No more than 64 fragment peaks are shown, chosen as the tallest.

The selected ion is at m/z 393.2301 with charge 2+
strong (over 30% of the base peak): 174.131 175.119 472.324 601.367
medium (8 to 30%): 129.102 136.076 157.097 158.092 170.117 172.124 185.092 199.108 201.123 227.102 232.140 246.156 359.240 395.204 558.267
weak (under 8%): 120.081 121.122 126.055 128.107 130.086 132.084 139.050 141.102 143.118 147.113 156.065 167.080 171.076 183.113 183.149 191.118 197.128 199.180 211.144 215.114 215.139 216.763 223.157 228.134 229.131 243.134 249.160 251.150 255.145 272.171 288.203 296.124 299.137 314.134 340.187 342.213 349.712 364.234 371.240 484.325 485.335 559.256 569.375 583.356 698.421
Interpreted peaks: y1 (175.119), y2 (246.156), y3 (359.240), y4 (472.324), y5 (601.367), y6 (698.421), y6 2+ (349.712), b2 (185.092), b3 (314.134), y1-NH3 (158.092), y2-NH3 (229.131), y3-NH3 (342.213), y5-H2O (583.356), b2-H2O (167.080), b3-H2O (296.124), a2 (157.097), int. PEL (340.187)
Plausible peptides:
* SPELLAR, 99%
Modified residues: none
Elemental formula: C34H60N10O11
Bonds covered: 6 of 6
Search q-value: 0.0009
Taxon: Mus musculus
Neutral mass: 784.446 Da
Residues whose order the peaks leave open: none

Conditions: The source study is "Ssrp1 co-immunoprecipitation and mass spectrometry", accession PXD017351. Organism of origin: Mus musculus. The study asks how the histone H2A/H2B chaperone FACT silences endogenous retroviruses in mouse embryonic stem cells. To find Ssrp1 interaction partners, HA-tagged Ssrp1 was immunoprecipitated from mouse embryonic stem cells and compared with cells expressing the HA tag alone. Anti-HA magnetic bead immunoprecipitation from cell lysates, SDS elution, SDS-PAGE, digestion and labelling; EASY-nLC 1200 coupled to Q Exactive HF-X; searched with Proteome Discoverer 2.2. Conditions of this sample: strain: E14 embryonic stem cells; material: cells; treatment: control: 3HA tag only (empty pCAG-3HA); extract: anti-HA immunoprecipitation. Digestion protease: trypsin. The fragments were produced by HCD.